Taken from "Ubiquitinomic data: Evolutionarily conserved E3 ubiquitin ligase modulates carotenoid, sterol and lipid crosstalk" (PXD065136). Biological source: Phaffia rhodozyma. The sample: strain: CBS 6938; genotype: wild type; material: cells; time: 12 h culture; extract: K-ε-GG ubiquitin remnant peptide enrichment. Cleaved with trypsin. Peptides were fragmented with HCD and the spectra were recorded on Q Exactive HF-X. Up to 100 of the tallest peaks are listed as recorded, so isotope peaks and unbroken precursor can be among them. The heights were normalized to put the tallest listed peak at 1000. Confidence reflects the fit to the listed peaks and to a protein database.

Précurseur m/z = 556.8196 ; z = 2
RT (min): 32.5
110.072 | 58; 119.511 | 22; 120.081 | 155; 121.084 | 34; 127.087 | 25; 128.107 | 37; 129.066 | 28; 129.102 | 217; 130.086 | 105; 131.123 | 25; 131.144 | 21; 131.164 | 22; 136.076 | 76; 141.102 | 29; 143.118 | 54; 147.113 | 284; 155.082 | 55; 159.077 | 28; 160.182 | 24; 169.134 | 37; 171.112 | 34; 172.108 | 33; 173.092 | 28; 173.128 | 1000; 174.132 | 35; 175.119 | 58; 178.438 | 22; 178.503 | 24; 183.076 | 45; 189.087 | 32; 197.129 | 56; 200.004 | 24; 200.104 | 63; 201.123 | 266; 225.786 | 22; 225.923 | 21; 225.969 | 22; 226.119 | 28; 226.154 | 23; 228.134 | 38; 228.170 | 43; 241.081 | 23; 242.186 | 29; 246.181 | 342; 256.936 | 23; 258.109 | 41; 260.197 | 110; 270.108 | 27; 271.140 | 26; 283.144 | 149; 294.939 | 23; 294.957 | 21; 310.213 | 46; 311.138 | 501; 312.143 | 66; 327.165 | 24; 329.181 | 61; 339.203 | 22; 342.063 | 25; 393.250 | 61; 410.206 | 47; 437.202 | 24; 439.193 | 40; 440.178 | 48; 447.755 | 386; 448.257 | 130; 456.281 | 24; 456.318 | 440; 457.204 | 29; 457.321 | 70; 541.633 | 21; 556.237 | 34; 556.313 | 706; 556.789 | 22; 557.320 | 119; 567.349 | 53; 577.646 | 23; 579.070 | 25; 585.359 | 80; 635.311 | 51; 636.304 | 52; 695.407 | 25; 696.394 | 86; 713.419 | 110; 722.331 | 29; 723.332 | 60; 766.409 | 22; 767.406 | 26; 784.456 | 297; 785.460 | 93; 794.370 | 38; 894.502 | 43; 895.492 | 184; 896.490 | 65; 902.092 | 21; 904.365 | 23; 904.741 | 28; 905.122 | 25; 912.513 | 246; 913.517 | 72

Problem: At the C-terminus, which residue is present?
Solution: Lysine, K.

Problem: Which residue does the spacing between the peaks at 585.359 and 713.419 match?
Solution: The observed gap, 128.060, agrees with the residue mass of glutamine (Q), 128.059.

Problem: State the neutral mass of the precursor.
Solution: Result 1111.625 Da; calc: (m/z − 1.00728) × 2.

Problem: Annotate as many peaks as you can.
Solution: 147.113 y1, 260.197 y2, 456.318 y4, 585.359 y5, 713.419 y6, 784.456 y7, 912.513 y8, 201.123 b2, 329.181 b3, 129.102 y1-H2O, 130.086 y1-NH3, 242.186 y2-H2O, 567.349 y5-H2O, 695.407 y6-H2O, 696.394 y6-NH3, 894.502 y8-H2O, 895.492 y8-NH3, 447.755 y8-H2O++, 173.128 a2, 169.134 int(PV-CO), 172.108 int(QA-CO), 197.129 int(PV), 200.104 int(QA), 228.134 int(VQ), 258.109 int(QE), 310.213 int(PVI), 457.204 int(QAQE), 174.132 a2 isotope, 448.257 y8-H2O++ isotope, 457.321 y4 isotope, 785.460 y7 isotope, 896.490 y8-NH3 isotope, 913.517 y8 isotope

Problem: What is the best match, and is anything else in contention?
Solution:
* TVQAQEPVIK [99%]